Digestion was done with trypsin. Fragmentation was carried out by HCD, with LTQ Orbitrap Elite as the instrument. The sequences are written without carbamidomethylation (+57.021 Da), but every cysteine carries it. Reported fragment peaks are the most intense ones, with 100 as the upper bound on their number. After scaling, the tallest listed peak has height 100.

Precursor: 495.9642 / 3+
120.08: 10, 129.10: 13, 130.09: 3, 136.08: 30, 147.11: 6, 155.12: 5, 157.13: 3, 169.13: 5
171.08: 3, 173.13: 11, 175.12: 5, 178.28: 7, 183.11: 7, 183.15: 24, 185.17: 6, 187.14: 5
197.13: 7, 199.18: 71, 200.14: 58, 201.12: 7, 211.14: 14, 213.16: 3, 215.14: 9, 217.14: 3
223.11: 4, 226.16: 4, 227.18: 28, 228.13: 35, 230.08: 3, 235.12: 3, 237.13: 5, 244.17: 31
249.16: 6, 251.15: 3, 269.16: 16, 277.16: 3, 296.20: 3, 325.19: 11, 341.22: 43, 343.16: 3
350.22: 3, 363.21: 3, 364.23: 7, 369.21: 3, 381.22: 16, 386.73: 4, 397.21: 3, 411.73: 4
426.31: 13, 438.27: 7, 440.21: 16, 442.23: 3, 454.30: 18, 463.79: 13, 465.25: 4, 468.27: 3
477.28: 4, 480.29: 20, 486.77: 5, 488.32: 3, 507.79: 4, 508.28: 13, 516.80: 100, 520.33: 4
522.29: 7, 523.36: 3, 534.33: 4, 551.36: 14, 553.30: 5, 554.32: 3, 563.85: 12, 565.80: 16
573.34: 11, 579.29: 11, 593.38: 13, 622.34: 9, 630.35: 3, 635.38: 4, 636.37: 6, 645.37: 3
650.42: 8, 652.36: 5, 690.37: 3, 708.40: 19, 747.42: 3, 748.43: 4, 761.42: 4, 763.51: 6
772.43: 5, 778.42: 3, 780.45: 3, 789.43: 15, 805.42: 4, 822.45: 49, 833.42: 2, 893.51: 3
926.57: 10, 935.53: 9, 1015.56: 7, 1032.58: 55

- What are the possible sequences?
  LLNIPINDIVHPK, probability 0.99

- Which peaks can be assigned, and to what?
  y1-H2O at 129.10, y1-NH3 at 130.09, y1 at 147.11, internal IP-CO at 183.15, internal IV-CO at 185.17, a2 at 199.18, internal LN-CO at 200.14, internal IP at 211.14, internal IV at 213.16, y2-H2O at 226.16, b2 at 227.18, internal LN at 228.13, internal ND at 230.08, internal HP at 235.12, internal VH at 237.13, y2 at 244.17, internal NIP at 325.19, b3 at 341.22, internal IND at 343.16, internal IVH at 350.22, y3-H2O at 363.21, y3 at 381.22, y7++ at 411.73, a4 at 426.31, internal LNIP at 438.27, internal PIND at 440.21, internal NDIV at 442.23, b4 at 454.30, internal DIVH at 465.25, y8++ at 468.27, y4 at 480.29, y9-H2O++ at 507.79, y9-NH3++ at 508.28, y9++ at 516.80, a5 at 523.36, b5-NH3 at 534.33, b5 at 551.36, internal PINDI at 553.30, y10++ at 573.34, y5 at 593.38, y6 at 708.40, y7-NH3 at 805.42, y7 at 822.45, b8 at 893.51, y8 at 935.53, y9-NH3 at 1015.56, y9 at 1032.58

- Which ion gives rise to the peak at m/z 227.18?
  Peak m/z 227.18 -> b2: the first 2 residues (LL), charge 1+.

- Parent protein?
  DnaJ homolog subfamily B member 13 (Dnajb13, Q80Y75), residues 256 to 268.